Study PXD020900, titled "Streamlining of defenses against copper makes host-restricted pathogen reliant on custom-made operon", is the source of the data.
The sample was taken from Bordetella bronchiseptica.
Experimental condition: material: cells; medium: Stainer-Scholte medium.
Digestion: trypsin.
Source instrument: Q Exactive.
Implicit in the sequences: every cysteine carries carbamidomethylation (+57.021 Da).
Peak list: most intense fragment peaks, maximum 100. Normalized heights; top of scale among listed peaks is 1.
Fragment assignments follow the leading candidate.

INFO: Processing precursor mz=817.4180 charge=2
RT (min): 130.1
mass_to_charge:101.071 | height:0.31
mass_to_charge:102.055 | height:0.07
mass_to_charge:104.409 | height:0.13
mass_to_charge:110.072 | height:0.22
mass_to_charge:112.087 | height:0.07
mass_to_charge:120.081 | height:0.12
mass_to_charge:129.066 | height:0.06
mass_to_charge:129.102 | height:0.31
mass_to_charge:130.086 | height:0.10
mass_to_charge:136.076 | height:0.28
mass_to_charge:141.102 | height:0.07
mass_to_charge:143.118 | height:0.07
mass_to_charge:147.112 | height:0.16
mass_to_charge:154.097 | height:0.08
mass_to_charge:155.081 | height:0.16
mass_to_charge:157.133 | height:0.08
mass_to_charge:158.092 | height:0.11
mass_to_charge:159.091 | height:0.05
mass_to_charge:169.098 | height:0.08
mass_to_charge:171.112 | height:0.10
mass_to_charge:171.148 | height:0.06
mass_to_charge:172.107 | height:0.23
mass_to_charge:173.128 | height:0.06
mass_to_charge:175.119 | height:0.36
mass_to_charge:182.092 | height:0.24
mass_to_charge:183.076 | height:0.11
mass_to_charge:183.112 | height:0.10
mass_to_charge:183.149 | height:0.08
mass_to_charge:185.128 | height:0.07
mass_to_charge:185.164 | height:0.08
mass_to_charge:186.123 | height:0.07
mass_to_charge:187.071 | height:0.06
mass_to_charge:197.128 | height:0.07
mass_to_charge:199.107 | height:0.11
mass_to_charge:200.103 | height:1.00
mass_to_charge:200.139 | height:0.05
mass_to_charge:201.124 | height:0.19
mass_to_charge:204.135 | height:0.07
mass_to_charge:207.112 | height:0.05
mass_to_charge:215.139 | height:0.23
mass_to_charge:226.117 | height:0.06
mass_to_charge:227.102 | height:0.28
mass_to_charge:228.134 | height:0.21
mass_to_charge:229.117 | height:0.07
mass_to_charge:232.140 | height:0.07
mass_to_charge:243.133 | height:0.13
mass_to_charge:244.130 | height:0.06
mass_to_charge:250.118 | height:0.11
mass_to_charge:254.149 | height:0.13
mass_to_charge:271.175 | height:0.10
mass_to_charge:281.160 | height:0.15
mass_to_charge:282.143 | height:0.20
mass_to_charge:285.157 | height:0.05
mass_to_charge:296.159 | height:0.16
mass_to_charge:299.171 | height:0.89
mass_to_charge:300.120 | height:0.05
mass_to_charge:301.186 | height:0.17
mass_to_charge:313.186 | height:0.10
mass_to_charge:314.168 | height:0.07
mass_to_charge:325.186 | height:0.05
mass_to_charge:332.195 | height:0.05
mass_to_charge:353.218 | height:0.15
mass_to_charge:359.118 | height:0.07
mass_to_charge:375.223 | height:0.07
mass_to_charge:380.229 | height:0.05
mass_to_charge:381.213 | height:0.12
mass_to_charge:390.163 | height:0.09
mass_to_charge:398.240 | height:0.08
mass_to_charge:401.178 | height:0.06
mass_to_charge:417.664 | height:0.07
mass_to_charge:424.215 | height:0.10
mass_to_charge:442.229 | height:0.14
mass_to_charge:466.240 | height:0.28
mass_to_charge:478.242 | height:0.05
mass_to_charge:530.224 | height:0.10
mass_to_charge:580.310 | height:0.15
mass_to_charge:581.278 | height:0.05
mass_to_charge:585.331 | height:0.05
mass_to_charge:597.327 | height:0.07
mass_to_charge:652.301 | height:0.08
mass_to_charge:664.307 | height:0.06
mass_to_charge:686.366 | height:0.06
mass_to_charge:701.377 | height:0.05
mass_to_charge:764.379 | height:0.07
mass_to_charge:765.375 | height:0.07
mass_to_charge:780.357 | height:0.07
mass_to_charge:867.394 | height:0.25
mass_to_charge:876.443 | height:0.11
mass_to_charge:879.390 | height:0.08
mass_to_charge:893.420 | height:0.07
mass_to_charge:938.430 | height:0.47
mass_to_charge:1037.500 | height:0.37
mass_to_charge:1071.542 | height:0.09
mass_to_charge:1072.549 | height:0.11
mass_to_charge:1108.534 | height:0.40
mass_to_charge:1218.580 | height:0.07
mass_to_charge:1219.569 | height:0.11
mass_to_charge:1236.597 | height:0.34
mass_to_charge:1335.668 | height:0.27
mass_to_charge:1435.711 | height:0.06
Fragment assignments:
175.12	y1
232.14	y2
466.24	y4
652.30	y6
780.36	y7
867.39	y8
938.43	y9
1037.50	y10
1108.53	y11
1236.60	y12
1335.67	y13
200.10	b2
299.17	b3
398.24	b4
597.33	b6
158.09	y1-NH3
1218.58	y12-H2O
1219.57	y12-NH3
182.09	b2-H2O
183.08	b2-NH3
281.16	b3-H2O
282.14	b3-NH3
380.23	b4-H2O
381.21	b4-NH3
580.31	b6-NH3
101.07	a1
172.11	a2
271.18	a3
143.12	int AV-CO
171.11	int AV
187.07	int AD
200.14	int VQ-CO
228.13	int VQ
112.09	imm R-NH3
136.08	imm Y
Best hit: QAVVQAVASQADAYGR (almost certain, 99%)
Mods: none
Molecular formula: C69H112N22O24
Calculated mass: 1632.8220 Da
Mass error: -0.3 ppm
Cleavages seen: 12 of 15
Protein match: Arginine--tRNA ligase (argS, Q7WDQ0)
Taxon: Bordetella bronchiseptica
Observed mass: 1632.821 Da